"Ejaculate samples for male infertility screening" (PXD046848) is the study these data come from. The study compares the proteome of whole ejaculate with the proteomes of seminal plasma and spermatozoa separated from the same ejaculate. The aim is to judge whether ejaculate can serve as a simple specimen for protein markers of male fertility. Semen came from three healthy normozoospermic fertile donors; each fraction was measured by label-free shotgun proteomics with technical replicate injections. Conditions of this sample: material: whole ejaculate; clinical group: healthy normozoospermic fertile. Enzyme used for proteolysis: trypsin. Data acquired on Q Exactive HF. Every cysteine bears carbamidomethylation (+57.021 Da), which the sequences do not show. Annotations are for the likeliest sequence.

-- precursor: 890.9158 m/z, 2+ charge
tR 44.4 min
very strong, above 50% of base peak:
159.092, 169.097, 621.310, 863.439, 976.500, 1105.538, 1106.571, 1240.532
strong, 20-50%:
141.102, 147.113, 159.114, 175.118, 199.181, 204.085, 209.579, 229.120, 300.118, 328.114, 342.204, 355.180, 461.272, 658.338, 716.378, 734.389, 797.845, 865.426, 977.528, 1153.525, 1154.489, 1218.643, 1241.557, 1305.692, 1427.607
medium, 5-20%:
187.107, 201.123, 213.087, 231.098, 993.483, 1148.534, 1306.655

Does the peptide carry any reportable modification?
Modifications to report: none.

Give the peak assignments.
159.092: W immonium | 169.097: b2-H2O | 1240.532: y11 | 621.310: y6 | 159.114: a2 | 865.426: y8 | 1153.525: y10 | 734.389: y7 | 147.113: y1 | 716.378: y7-H2O | 461.272: y5 | 993.483: y9 | 187.107: b2

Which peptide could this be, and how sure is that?
1. SVPAWSCQMICGSGLK	0.99

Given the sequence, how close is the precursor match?
The mass error is +3.6 ppm, as the calculated m/z is 890.9126.

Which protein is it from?
Acetyl-CoA acetyltransferase, cytosolic (ACAT2, Q9BWD1), residues 82 to 97.

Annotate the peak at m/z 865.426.
You are looking at y8 at m/z 865.426, which corresponds to the last 8 residues (MICGSGLK), charge 1+.